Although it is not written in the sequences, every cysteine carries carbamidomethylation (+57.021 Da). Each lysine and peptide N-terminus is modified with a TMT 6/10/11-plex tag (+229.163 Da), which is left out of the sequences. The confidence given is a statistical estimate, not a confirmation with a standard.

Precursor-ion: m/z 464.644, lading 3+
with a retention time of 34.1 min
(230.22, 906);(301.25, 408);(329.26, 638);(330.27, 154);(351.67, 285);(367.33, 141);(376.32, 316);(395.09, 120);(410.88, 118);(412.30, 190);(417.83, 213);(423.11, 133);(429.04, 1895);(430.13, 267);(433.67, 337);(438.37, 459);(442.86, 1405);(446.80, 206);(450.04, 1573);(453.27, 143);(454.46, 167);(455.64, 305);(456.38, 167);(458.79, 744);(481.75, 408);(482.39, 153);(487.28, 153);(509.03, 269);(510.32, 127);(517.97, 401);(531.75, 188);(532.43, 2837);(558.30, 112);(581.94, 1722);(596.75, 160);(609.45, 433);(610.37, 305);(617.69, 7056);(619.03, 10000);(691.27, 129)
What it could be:
  VTGATKK (strong)
Theoretical neutral mass: 1390.9116 Da
Backbone bonds with an ion: 4 of 6
Taxon: Mus musculus
Neutral mass: 1390.910 Da
Order not shown by the fragments: G3-A4, T5-K6
Marked peaks:
(230.22, 906) = unknown;(301.25, 408) = a1;(329.26, 638) = b1;(330.27, 154) = unknown;(351.67, 285) = unknown;(367.33, 141) = unknown;(376.32, 316) = y1;(395.09, 120) = unknown;(410.88, 118) = unknown;(412.30, 190) = unknown;(417.83, 213) = y3++;(423.11, 133) = unknown;(429.04, 1895) = unknown;(430.13, 267) = unknown;(433.67, 337) = unknown;(438.37, 459) = unknown;(442.86, 1405) = unknown;(446.80, 206) = unknown;(450.04, 1573) = unknown;(453.27, 143) = unknown;(454.46, 167) = unknown;(455.64, 305) = unknown;(456.38, 167) = unknown;(458.79, 744) = p-H2O+++;(481.75, 408) = y5++;(482.39, 153) = unknown;(487.28, 153) = unknown;(509.03, 269) = b6++;(510.32, 127) = unknown;(517.97, 401) = unknown;(531.75, 188) = unknown;(532.43, 2837) = y6++;(558.30, 112) = unknown;(581.94, 1722) = unknown;(596.75, 160) = unknown;(609.45, 433) = unknown;(610.37, 305) = unknown;(617.69, 7056) = unknown;(619.03, 10000) = unknown;(691.27, 129) = unknown

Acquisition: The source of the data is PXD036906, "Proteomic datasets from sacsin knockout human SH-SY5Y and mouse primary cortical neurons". Species: Mus musculus. The sample was digested using trypsin. Precursor fragmentation: CID. The fragment scans are low resolution (about ±0.5 m/z).